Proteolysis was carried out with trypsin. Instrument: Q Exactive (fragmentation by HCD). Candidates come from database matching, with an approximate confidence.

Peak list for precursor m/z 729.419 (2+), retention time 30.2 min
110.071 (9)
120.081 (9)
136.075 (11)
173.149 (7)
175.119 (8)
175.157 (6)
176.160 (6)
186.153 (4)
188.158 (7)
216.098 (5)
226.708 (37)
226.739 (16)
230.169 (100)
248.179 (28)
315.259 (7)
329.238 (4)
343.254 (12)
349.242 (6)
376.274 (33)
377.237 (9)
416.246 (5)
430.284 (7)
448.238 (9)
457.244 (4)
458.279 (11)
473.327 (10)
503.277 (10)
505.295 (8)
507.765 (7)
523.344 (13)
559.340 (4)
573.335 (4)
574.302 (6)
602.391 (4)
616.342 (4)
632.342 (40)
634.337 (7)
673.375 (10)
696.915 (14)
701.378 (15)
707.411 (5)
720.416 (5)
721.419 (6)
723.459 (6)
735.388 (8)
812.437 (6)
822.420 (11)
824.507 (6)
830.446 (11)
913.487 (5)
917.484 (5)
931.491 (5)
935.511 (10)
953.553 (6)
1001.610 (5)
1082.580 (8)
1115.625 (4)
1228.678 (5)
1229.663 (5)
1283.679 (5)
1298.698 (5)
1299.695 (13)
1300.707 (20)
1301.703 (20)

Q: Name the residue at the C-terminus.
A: Lysine, symbol K.

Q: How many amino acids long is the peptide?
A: The peptide is 8 residues long.

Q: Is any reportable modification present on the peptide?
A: Yes, a TMT 6/10/11-plex tag on the N-terminus and a TMT 6/10/11-plex tag on K8.

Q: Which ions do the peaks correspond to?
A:
376.274: y1
523.344: y2
723.459: y4
824.507: y5
953.553: y6
377.237: b1
505.295: b2
634.337: b3
735.388: b4
822.420: b5
935.511: b6
1082.580: b7
917.484: b6-H2O
349.242: a1
720.416: precursor-H2O^2+
120.081: Imm-F
230.169: cleaved tag

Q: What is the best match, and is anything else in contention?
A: (tmt)-FQETSIFK(tmt) (confidence 99%)